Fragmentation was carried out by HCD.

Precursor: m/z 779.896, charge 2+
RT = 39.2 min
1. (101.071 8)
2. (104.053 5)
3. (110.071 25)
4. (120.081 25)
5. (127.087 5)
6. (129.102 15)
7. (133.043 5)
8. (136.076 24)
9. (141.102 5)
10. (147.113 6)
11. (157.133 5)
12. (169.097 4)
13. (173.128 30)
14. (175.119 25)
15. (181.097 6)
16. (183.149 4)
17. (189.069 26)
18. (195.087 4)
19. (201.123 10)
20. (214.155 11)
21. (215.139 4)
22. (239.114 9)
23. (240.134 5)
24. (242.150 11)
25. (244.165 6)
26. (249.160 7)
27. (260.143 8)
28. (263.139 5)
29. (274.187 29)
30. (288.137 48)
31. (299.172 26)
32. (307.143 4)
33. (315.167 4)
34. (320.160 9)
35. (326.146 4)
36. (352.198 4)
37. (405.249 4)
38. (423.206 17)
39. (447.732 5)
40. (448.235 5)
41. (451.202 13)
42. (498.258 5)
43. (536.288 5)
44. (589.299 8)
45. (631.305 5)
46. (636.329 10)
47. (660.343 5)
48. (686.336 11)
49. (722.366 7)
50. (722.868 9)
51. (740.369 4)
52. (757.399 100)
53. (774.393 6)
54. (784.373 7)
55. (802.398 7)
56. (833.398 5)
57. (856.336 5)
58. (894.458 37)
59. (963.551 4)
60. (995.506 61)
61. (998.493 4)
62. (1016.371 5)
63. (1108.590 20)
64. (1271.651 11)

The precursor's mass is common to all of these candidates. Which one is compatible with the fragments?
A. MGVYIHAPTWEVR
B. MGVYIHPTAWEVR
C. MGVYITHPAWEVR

The answer is C. Ion matches (b and y): 11 for A, 12 for B and 15 for C.

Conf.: 99%
Explained peaks: y1 175.12 | y2 274.19 | y5 660.34 | y6 757.40 | y7 894.46 | y7++ 447.73 | y8 995.51 | y8++ 498.26 | y9 1108.59 | y10 1271.65 | y10++ 636.33 | b2 189.07 | b3 288.14 | b4 451.20 | b7 802.40 | y6-NH3 740.37 | b7-H2O 784.37 | a3 260.14 | a4 423.21 | a7 774.39 | int. PA-CO 141.10 | int. PA 169.10 | int. IT 215.14 | int. TH 239.11 | int. VY 263.14 | int. GVY 320.16 | int. ITH 352.20 | imm M 104.05 | imm H 110.07 | imm Y 136.08 | y7++ isotope 448.24